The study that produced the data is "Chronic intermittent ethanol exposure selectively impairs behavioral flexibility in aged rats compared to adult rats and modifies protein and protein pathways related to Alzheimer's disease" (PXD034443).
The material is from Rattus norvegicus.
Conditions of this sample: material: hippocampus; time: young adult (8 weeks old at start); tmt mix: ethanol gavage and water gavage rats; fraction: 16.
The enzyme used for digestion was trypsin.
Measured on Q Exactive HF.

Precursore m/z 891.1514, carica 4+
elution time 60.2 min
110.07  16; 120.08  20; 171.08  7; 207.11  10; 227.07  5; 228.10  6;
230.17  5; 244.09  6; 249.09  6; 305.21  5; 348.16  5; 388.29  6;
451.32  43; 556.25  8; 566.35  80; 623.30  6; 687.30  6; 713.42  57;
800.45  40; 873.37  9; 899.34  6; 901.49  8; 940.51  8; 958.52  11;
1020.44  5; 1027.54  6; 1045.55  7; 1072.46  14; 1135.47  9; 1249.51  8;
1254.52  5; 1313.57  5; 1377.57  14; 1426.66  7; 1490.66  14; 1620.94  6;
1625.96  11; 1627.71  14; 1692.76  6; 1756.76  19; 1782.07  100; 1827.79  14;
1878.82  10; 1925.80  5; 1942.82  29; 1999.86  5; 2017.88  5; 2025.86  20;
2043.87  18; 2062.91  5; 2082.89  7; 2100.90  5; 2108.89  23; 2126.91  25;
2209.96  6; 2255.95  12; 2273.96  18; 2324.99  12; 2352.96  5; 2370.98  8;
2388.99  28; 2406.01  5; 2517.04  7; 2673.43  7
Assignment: M[Oxidation]TVAHMWFDNQIHEADTTEDQSGTSFDK[TMTpro]
Assignment confidence: 98%
Bond coverage: 24 of 27
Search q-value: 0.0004
Protein: Sodium/potassium-transporting ATPase subunit alpha-3 (Atp1a3, P06687)
Residues: 376-403
Organism: Rattus norvegicus
Identified fragments:
m/z 110.07: Imm-H
m/z 120.08: Imm-F
m/z 244.09: DQ internal
m/z 249.09: b2
m/z 305.21: whole tag
m/z 348.16: b3
m/z 451.32: y1
m/z 556.25: b5
m/z 566.35: y2
m/z 623.30: b6-CH4SO
m/z 687.30: b6
m/z 713.42: y3
m/z 800.45: y4
m/z 873.37: b7
m/z 901.49: y5
m/z 940.51: y6-H2O
m/z 958.52: y6
m/z 1020.44: b8
m/z 1027.54: y7-H2O
m/z 1045.55: y7
m/z 1135.47: b9
m/z 1249.51: b10
m/z 1313.57: b11-CH4SO
m/z 1377.57: b11
m/z 1426.66: b12-CH4SO
m/z 1490.66: b12
m/z 1627.71: b13
m/z 1692.76: b14-CH4SO
m/z 1756.76: b14
m/z 1827.79: b15
m/z 1878.82: b16-CH4SO
m/z 1925.80: b16-NH3
m/z 1942.82: b16
m/z 2025.86: b17-H2O
m/z 2043.87: b17
m/z 2126.91: b18-H2O
m/z 2209.96: b19-CH4SO
m/z 2255.95: b19-H2O
m/z 2273.96: b19
m/z 2324.99: b20-CH4SO
m/z 2370.98: b20-H2O
m/z 2388.99: b20
m/z 2517.04: b21